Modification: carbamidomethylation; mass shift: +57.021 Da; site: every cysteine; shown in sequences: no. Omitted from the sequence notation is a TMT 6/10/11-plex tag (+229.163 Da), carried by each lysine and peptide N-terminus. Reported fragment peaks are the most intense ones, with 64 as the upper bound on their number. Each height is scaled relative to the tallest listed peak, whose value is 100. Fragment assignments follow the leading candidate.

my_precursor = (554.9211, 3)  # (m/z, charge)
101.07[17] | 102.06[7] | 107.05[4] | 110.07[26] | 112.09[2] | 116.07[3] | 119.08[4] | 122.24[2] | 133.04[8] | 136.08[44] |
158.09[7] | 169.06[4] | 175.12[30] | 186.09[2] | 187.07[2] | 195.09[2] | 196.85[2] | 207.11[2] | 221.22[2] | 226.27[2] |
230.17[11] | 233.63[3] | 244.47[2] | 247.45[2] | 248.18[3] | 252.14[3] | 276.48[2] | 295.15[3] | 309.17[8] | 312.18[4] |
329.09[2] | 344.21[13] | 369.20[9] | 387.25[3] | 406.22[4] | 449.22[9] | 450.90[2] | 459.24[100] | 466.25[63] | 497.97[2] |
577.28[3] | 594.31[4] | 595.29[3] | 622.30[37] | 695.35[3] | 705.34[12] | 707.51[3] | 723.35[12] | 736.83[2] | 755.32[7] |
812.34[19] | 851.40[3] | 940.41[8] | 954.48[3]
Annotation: 175.12 y1 +R | 312.18 y2 +H | 369.20 y3 +G | 466.25 y4 +P | 233.63 y4²⁺ | 595.29 y5 +E | 755.32 y6 +C | 812.34 y7 +G | 940.41 y8 +Q | 344.21 b1 +N | 459.24 b2 +D | 622.30 b3 +Y | 723.35 b4 +T | 851.40 b5 +Q | 158.09 y1-NH3 | 295.15 y2-NH3 | 449.22 y4-NH3 | 577.28 y5-H2O | 705.34 b4-H2O | 594.31 a3 | 695.35 a4 | 186.09 QG internal | 195.09 GH internal | 101.07 imm(Q) | 102.06 imm(E) | 110.07 imm(H) | 112.09 imm(R-NH3) | 133.04 imm(C(cam)) | 136.08 imm(Y) | 230.17 whole tag
What it could be:
#1 NDYTQGCEPGHR (confidence 99%)
Monoisotopic mass: 1661.7419 Da | Precursor error: -0.3 ppm | Matched intensity: 88% | Cleavages seen: 11 of 11 | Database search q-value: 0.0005 | From protein: Dual specificity protein kinase CLK1 (CLK1, P49759) | Protein's organism: Homo sapiens | Precursor neutral mass: 1661.741 Da | Residues the ladder does not order: none

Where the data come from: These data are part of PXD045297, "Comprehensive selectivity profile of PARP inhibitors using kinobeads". The specimen is from Homo sapiens. Sample details: material: lysate mix of HEK293, K-562, HepG2 cells and placenta; method: kinobeads pull-down, TMT labelled. Peptides were generated by digestion with trypsin.